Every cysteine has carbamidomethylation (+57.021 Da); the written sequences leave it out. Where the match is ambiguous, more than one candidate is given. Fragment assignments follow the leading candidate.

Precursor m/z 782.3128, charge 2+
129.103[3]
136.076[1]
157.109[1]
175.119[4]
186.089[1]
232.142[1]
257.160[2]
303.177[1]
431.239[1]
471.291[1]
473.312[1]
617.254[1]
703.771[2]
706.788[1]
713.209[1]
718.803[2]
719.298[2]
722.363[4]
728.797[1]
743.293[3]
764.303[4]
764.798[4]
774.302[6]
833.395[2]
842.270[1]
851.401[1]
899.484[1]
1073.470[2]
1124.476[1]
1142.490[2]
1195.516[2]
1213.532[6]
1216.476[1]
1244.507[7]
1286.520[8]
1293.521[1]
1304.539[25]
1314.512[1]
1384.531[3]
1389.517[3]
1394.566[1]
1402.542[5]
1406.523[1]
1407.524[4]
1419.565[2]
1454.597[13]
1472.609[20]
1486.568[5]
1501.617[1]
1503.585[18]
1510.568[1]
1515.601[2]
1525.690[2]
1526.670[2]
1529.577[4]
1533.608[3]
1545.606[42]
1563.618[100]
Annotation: 175.12 y1 +R, 232.14 y2 +G, 303.18 y3 +A, 431.24 y4 +Q, 722.36 y6 +YQ, 1073.47 y9 +IAE[Cation:Ca], 617.25 y10++ +C, 1304.54 y11 +A, 1419.57 y12 +D, 842.27 b8, 1389.52 b13, 157.11 y1-H2O, 1216.48 y10-NH3, 1286.52 y11-H2O, 1402.54 y12-NH3, 1563.62 p, 136.08 Y immonium
Candidate: SGDACIAEYQQAGR with a calcium ion in place of two protons (+37.947 Da) (unlocalised) (90%)
Organism: Escherichia coli
Neutral mass: 1562.611 Da

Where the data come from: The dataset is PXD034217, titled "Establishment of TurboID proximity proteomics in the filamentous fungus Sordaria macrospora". Material from Sordaria macrospora was analysed. Sample details: material: mycelium; medium: Sordaria Westergaard's medium with 50 nM biotin and 40 mg/L arginine; time: 4 days growth; treatment: biotin boost 10 µM, 30 min; extract: biotin affinity purification (Strep-Tactin). Peptides were generated by digestion with trypsin. Tandem mass spectra were obtained on Q Exactive HF. Charge deconvolution was applied to those fragments whose charge was readable.